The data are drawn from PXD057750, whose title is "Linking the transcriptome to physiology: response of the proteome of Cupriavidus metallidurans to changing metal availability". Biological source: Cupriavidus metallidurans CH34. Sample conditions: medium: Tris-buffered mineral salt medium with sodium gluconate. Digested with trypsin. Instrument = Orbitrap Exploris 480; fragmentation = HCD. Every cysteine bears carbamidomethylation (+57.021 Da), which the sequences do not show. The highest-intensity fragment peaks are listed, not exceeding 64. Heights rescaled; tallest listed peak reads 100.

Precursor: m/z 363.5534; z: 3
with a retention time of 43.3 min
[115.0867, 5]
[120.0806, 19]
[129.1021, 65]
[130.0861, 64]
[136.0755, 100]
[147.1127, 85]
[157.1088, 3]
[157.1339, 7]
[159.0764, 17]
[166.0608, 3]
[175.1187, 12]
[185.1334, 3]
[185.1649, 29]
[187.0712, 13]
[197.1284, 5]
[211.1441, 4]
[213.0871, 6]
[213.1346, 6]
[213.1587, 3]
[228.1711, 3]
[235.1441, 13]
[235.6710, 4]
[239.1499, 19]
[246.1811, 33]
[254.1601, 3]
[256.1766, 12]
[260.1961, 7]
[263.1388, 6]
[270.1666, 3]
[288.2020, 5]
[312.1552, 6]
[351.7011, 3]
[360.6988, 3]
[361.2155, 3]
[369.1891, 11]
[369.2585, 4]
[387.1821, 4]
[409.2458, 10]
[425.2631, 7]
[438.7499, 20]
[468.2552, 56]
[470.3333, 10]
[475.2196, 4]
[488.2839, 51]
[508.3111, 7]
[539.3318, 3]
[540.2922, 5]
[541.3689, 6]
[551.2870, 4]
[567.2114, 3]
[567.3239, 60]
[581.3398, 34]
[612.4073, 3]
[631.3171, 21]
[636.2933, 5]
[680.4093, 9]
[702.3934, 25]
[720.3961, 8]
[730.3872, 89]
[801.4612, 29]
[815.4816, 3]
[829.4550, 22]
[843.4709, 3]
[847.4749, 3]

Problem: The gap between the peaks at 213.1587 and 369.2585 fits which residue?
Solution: The residue matching the gap of 156.0998 is arginine (R), residue mass 156.1011.

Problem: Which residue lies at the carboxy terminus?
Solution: K, that is, lysine.

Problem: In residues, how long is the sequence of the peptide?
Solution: Residue count: 9.

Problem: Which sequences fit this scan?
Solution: LVRPDVYVK
Confidence in the match: confident

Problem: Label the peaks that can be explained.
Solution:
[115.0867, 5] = ?
[120.0806, 19] = ?
[129.1021, 65] = y1-H2O
[130.0861, 64] = y1-NH3
[136.0755, 100] = imm(Y)
[147.1127, 85] = y1
[157.1088, 3] = ?
[157.1339, 7] = ?
[159.0764, 17] = ?
[166.0608, 3] = ?
[175.1187, 12] = ?
[185.1334, 3] = b3++
[185.1649, 29] = a2
[187.0712, 13] = ?
[197.1284, 5] = ?
[211.1441, 4] = ?
[213.0871, 6] = internal PD
[213.1346, 6] = ?
[213.1587, 3] = b2
[228.1711, 3] = y2-H2O
[235.1441, 13] = internal VY-CO
[235.6710, 4] = ?
[239.1499, 19] = ?
[246.1811, 33] = y2
[254.1601, 3] = internal RP
[256.1766, 12] = internal VR
[260.1961, 7] = ?
[263.1388, 6] = internal VY
[270.1666, 3] = ?
[288.2020, 5] = ?
[312.1552, 6] = internal PDV
[351.7011, 3] = ?
[360.6988, 3] = y6++
[361.2155, 3] = ?
[369.1891, 11] = internal RPD
[369.2585, 4] = b3
[387.1821, 4] = ?
[409.2458, 10] = y3
[425.2631, 7] = ?
[438.7499, 20] = y7++
[468.2552, 56] = internal VRPD
[470.3333, 10] = ?
[475.2196, 4] = internal PDVY
[488.2839, 51] = y8++
[508.3111, 7] = y4
[539.3318, 3] = ?
[540.2922, 5] = ?
[541.3689, 6] = ?
[551.2870, 4] = ?
[567.2114, 3] = ?
[567.3239, 60] = ?
[581.3398, 34] = b5
[612.4073, 3] = ?
[631.3171, 21] = ?
[636.2933, 5] = ?
[680.4093, 9] = b6
[702.3934, 25] = ?
[720.3961, 8] = y6
[730.3872, 89] = ?
[801.4612, 29] = ?
[815.4816, 3] = a7
[829.4550, 22] = ?
[843.4709, 3] = b7
[847.4749, 3] = ?